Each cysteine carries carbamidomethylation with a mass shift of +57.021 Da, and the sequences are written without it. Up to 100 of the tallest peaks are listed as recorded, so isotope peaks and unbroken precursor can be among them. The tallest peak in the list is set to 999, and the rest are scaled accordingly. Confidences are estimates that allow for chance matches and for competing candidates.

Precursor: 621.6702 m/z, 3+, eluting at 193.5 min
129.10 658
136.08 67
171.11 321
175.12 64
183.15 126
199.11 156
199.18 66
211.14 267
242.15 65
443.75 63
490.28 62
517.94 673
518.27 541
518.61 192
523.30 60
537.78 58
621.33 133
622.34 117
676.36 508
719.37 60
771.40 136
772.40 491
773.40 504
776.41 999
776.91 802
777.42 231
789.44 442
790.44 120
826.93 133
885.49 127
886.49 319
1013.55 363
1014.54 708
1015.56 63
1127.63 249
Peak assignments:
776.41,y13^2
776.91,y13^2+i
517.94,y13^3
518.27,y13^3+i
676.36,y5
789.44,y6
211.14,b2
777.42,y13^2+2i
518.61,y13^3+2i
826.93,y14^2
183.15,a2
790.44,y6+i
175.12,y1
490.28,y4
719.37,y12-NH3^2
537.78,b10^2
Match: LPTPQGTELHLWLMAR [90%]
Modifications: none
Chemical formula: C85H135N23O22S
Calculated monoisotopic mass: 1861.9873 Da
Explained intensity: 53%
Bonds covered: 6 of 15
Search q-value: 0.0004
Protein: cyclic-guanylate-specific phosphodiesterase (PP_0672, Q88Q26)
Location: 399-414
Precursor neutral mass: 1861.989 Da
Residues whose order the peaks leave open: L1-P2, P4-H10, L13-A15

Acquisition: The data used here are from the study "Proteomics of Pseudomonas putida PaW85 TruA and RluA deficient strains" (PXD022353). The sample was sourced from Pseudomonas putida KT2440. Experimental condition: strain: PaW85 (KT2440 isogenic); material: whole cells; genotype: wild type; medium: M9 glucose + casamino acids; time: mid-log phase. Proteolytic enzyme: trypsin. Mass spectrometer used: LTQ Orbitrap XL.